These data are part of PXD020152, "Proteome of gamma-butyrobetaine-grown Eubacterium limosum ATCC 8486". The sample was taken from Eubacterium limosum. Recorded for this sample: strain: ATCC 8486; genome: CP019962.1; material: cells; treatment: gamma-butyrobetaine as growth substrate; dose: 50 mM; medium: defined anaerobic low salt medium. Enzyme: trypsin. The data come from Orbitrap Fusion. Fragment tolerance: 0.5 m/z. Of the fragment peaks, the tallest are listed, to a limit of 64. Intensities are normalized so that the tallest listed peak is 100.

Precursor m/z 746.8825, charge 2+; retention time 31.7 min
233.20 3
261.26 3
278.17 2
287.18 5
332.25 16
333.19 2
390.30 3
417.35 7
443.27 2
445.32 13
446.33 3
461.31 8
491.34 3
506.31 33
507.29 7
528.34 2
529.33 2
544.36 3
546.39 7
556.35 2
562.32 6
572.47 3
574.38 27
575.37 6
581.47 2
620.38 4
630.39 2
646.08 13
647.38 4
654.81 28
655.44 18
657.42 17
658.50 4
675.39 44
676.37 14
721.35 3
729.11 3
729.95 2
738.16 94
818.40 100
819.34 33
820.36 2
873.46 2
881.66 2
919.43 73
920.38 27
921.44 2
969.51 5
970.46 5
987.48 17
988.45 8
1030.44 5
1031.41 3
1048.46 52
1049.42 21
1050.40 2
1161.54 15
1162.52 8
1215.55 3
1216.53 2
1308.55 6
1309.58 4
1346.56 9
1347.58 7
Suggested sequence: AIFIETPTNPMMK
Certainty: 99%
Formula: C67H109N15O19S2
Calculated mass: 1491.7466 Da
Intensity explained: 90%
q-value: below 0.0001
Observed mass: 1491.750 Da
Order not fixed by the main ion series: A1-I2, P10-M11
Peak identities: 818.40 -> y7; 738.16 -> prec-H2O(2+); 919.43 -> y8; 1048.46 -> y9; 675.39 -> b6; 819.34 -> y7 isotope; 506.31 -> y4; 654.81 -> y11(2+); 574.38 -> b5; 920.38 -> y8 isotope; 1049.42 -> y9 isotope; 987.48 -> b9; 657.42 -> b6-H2O; 332.25 -> b3; 1161.54 -> y10; 676.37 -> b6 isotope; 445.32 -> b4; 646.08 -> y11-H2O(2+); 1346.56 -> b12; 988.45 -> b9 isotope; 1162.52 -> y10 isotope; 1347.58 -> b12 isotope; 546.39 -> a5; 417.35 -> a4; 507.29 -> y4 isotope; 575.37 -> b5 isotope; 1308.55 -> y11; 970.46 -> b9-NH3; 1030.44 -> y9-H2O; 969.51 -> b9-H2O; 658.50 -> b6-H2O isotope; 620.38 -> y5; 647.38 -> a6; 1309.58 -> y11 isotope; 721.35 -> y6; 446.33 -> b4 isotope; 1215.55 -> b11; 873.46 -> b8; 556.35 -> b5-H2O; 1216.53 -> b11 isotope; 278.17 -> y2